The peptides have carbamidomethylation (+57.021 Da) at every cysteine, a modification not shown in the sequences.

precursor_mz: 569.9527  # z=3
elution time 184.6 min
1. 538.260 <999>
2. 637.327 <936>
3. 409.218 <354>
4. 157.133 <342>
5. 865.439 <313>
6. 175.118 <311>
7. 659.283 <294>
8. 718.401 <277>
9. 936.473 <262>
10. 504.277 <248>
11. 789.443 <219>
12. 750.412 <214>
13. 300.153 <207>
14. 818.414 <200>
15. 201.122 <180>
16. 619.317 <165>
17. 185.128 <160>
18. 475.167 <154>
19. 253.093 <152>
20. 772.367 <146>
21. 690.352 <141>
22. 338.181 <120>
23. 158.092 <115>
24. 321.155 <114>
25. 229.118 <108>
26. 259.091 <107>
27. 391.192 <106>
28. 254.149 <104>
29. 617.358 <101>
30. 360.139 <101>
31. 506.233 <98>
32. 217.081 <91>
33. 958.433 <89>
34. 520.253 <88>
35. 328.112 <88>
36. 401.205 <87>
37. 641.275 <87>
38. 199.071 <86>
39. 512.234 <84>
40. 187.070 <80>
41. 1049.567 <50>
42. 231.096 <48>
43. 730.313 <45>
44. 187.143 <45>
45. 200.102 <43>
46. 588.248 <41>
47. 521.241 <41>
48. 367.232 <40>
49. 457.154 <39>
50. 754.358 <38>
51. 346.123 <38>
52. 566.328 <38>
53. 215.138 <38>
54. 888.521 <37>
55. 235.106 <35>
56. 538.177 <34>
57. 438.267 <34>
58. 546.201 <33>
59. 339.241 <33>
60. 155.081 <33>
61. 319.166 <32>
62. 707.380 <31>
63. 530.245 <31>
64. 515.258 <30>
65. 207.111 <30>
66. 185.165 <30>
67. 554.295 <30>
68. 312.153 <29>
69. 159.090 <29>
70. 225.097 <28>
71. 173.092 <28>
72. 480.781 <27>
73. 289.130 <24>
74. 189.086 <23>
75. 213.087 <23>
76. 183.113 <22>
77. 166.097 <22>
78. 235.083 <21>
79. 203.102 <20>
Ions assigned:
175.12 → y_1 +R
338.18 → y_2 +Y
409.22 → y_3 +A
538.26 → y_4 +E
637.33 → y_5 +V
319.17 → y_5²⁺
750.41 → y_6 +I
865.44 → y_7 +D
936.47 → y_8 +A
1049.57 → y_9 +I
185.13 → b_2 +AL
300.15 → b_3 +D
401.21 → b_4 +T
530.25 → b_5 +E
659.28 → b_6 +E
772.37 → b_7 +I
958.43 → b_9 +AD
158.09 → y_1-NH3
321.16 → y_2-NH3
520.25 → y_4-H2O
619.32 → y_5-H2O
512.23 → b_5-H2O
641.28 → b_6-H2O
754.36 → b_7-H2O
157.13 → a_2
187.07 → internal AD
189.09 → internal DT-CO
199.07 → internal DT-H2O
201.12 → internal LD-CO
203.10 → internal TE-CO
207.11 → internal AY-CO
213.09 → internal TE-H2O
217.08 → internal DT
229.12 → internal LD
231.10 → internal TE
235.11 → internal AY
259.09 → internal EE
328.11 → internal DTE-H2O
346.12 → internal DTE
360.14 → internal TEE
475.17 → internal DTEE
Putative IDs:
#1 ALDTEEIADIVEAYR | 99%
PTMs: none; Formula: C74H118N18O28; Monoisotopic mass: 1706.8363 Da; Share of listed intensity explained: 73%; Backbone bonds with an ion: 13 of 14; Measured neutral mass: 1706.836 Da

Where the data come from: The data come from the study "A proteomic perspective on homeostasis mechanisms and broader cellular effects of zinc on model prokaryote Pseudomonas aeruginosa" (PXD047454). Sampled organism(s): Pseudomonas aeruginosa PAO1. Sample details: material: cells; medium: M9 minimal medium; time: 16 h (mid-log phase). Proteolysis: trypsin. The mass spectrometer used for acquisition was Q Exactive.